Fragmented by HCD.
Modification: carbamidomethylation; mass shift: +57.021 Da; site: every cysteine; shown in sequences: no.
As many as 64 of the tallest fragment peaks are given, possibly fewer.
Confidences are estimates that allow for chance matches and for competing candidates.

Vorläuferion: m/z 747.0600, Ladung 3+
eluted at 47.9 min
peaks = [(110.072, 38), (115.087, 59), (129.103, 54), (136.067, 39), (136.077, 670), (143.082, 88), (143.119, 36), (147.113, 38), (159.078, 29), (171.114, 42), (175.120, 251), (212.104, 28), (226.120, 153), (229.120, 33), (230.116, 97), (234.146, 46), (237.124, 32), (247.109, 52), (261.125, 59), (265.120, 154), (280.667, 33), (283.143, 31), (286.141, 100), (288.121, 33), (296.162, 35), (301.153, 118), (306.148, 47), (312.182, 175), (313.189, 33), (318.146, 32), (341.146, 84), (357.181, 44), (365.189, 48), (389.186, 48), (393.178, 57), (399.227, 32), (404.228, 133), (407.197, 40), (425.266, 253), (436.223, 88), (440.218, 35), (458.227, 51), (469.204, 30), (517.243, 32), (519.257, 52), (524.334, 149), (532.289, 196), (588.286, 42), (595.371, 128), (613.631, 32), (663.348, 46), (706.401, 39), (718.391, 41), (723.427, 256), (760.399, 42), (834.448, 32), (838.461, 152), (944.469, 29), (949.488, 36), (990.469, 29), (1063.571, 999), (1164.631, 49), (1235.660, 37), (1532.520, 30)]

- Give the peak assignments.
  y9 1063.571
Imm-Y 136.077
y6 723.427
y3 425.266
y1 175.120
y9^2 532.289
y2 312.182
internal YT 265.120
internal PQ 226.120
y7 838.461
y4 524.334
y5 595.371
internal TQA 301.153
internal GLD 286.141
internal TQ 230.116
b2 143.082
internal PQD 341.146
a2 115.087
internal YTQ 393.178
internal YT-H2O 247.109
y10 1164.631
b4-H2O 389.186
b3 306.148
internal GLDA 357.181
b6-H2O 588.286
internal LG 171.114
b4 407.197
y6-NH3 706.401
Imm-H 110.072
y11 1235.660
internal LG-CO 143.119
y8-NH3 949.488
internal DAT 288.121
internal LD 229.120
internal QAL 313.189
internal LGLD 399.227
internal YT-CO 237.124
b5-H2O 517.243
internal TQA-H2O 283.143
internal PQDQ 469.204
internal TQ-H2O 212.104

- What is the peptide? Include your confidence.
  AAYTQALGLDATPQDQAVLHR
How sure: 0.99